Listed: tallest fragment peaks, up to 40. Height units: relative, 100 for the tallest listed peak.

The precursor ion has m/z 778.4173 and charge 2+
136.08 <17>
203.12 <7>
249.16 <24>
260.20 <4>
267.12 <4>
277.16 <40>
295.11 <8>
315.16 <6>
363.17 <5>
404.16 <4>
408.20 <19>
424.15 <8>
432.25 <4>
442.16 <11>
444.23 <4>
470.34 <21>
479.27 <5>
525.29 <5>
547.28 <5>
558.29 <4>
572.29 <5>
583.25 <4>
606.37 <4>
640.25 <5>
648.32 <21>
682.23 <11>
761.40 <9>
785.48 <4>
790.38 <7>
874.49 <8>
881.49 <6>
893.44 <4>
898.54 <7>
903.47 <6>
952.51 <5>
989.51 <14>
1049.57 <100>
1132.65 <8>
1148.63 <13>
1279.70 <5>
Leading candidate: YLMVPAFQGAFALK
Match confidence: high
Molecular formula: C76H114N16O17S; Calculated mass: 1554.8269 Da; Error: -4.4 ppm; Bonds covered: 7 of 13; Source protein: Immunoglobulin binding protein 1 (IGBP1, A0A4X1VXZ5); Species: Sus scrofa; Neutral mass: 1554.820 Da
Peaks accounted for: imm. Y 136.08; a2 249.16; y2 260.20; b2 277.16; b3 408.20; internal PAFQ 444.23; y10++ 525.29; y6 606.37; y8 881.49; y9 952.51; b9-H2O 989.51; y10 1049.57; y11 1148.63; y12 1279.70

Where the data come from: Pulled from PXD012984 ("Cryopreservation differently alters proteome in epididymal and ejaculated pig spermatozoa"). Source species: Sus scrofa domesticus. Sperm pellets extracted in urea/thiourea/CHAPS buffer, cleaned by 1D SDS-PAGE, in-gel trypsin digestion; nanoLC C18 180 min gradient on TripleTOF 5600, data-dependent acquisition for the spectral library and SWATH for quantification. enzyme=trypsin. Mass spectrometer: TripleTOF 5600.